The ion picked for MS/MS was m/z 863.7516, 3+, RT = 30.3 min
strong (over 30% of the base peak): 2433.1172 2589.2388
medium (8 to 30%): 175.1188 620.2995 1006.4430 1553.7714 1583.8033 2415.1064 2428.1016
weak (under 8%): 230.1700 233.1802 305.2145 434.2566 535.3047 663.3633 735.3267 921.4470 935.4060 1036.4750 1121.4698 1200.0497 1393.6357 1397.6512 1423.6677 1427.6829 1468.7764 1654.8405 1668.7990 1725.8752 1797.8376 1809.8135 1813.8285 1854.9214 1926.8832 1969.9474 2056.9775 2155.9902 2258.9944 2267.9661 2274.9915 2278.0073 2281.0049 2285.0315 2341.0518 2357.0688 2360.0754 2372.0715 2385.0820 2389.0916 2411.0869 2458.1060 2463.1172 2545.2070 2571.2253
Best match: [+304.2071]-ETQEEDK[+304.2071]DAAEDSATADR
Match probability: 99%
Chemical formula: C92[13C]14H171N25[15N]4O45 | Calculated monoisotopic mass: 2588.2335 Da | Precursor mass error: -0.2 ppm | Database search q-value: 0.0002 | Organism: Rattus norvegicus | Measured neutral mass: 2588.233 Da | Residues whose order the peaks leave open: A14-D17
Peak labels: 175.12 [y1+], 305.21 [tag ion], 434.26 [b1+], 535.30 [b2+], 620.30 [y6+], 663.36 [b3+], 735.33 [y7+], 921.45 [b5+], 935.41 [y9+], 1006.44 [y10+], 1036.48 [b6+], 1121.47 [y11+], 1468.78 [b7+], 1553.77 [y12+], 1583.80 [b8+], 1654.84 [b9+], 1668.80 [y13+], 1725.88 [b10+], 1797.84 [y14+], 1854.92 [b11+], 1926.88 [y15+], 1969.95 [b12+], 2056.98 [b13+], 2155.99 [y17+], 2589.24 [precursor+]

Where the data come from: The sample derives from Rattus norvegicus. Experimental condition: material: hippocampus; time: young adult (8 weeks old at start); tmt mix: ethanol gavage and water gavage rats; fraction: 22. Protein digestion was performed with trypsin. Mass spectrometer: Q Exactive HF.